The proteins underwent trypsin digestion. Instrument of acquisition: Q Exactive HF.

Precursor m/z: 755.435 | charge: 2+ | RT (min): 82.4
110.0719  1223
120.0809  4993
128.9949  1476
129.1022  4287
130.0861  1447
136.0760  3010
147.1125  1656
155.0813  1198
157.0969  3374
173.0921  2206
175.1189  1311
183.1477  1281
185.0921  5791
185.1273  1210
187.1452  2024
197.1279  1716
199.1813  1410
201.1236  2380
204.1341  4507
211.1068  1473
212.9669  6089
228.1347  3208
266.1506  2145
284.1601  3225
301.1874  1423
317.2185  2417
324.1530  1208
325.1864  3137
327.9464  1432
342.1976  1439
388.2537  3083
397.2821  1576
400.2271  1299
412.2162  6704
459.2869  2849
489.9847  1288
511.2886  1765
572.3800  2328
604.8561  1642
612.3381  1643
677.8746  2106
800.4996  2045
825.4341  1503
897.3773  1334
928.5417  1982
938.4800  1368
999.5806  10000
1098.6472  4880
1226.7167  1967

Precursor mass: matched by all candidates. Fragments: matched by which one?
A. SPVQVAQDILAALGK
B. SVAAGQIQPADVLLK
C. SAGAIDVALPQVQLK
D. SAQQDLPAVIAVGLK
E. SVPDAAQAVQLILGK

A, sequence SPVQVAQDILAALGK. Ion types: b and y; matched: 16 for A, 1 for B, 2 for C, 2 for D and 5 for E.

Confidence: 99%
Identified fragments: 999.5806 = y10, 412.2162 = b4, 185.0921 = b2, 1098.6472 = y11, 204.1341 = y2, 129.1022 = y1-18, 157.0969 = a2, 284.1601 = b3, 228.1347 = VQ internal, 325.1864 = PVQ internal, 388.2537 = y4, 459.2869 = y5, 317.2185 = y3, 572.3800 = y6, 266.1506 = b3-18, 800.4996 = y8, 928.5417 = y9, 1226.7167 = y12, 511.2886 = b5, 197.1279 = PV internal, 147.1125 = y1, 604.8561 = y12-18^2, 130.0861 = y1-17, 938.4800 = b9, 185.1273 = LA internal